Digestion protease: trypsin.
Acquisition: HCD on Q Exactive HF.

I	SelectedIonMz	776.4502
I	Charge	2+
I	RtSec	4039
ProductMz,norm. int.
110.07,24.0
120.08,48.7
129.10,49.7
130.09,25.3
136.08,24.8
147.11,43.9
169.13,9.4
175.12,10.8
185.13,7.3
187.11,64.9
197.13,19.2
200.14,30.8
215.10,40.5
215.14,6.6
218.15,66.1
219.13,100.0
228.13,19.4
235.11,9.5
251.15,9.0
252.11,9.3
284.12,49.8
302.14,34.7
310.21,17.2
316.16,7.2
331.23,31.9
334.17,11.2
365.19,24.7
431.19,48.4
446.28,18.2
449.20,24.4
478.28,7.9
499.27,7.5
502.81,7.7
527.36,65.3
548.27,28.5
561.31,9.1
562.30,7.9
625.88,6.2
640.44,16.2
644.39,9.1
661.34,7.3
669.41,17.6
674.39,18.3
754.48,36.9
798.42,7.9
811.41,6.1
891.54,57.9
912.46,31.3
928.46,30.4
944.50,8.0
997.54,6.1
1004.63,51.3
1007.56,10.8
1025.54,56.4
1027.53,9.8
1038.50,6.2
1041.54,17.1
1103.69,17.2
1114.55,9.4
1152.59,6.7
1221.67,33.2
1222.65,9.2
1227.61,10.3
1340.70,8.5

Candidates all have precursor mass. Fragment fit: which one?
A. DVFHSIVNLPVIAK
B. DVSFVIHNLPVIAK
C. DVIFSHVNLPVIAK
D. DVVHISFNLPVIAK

Best fit: B

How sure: very strong, 99%
What each peak is:
110.07 → immonium H
120.08 → immonium F
129.10 → y(1)-H2O+
130.09 → y(1)-NH3+
147.11 → y(1)+
169.13 → int PV-CO
185.13 → int IA
187.11 → a(2)+
197.13 → int PV
200.14 → y(2)-H2O+
215.10 → b(2)+
218.15 → y(2)+
228.13 → int NL
251.15 → int IH
252.11 → int HN
284.12 → b(3)-H2O+
302.14 → b(3)+
310.21 → int LPV
316.16 → int VSF-H2O
331.23 → y(3)+
334.17 → int VSF
365.19 → int IHN
431.19 → b(4)-H2O+
446.28 → y(8)++
449.20 → b(4)+
478.28 → int IHNL
502.81 → y(9)++
527.36 → y(5)+
548.27 → b(5)+
625.88 → y(11)++
640.44 → y(6)+
669.41 → y(12)++
754.48 → y(7)+
798.42 → b(7)+
891.54 → y(8)+
912.46 → b(8)+
1004.63 → y(9)+
1025.54 → b(9)+
1103.69 → y(10)+
1221.67 → b(11)+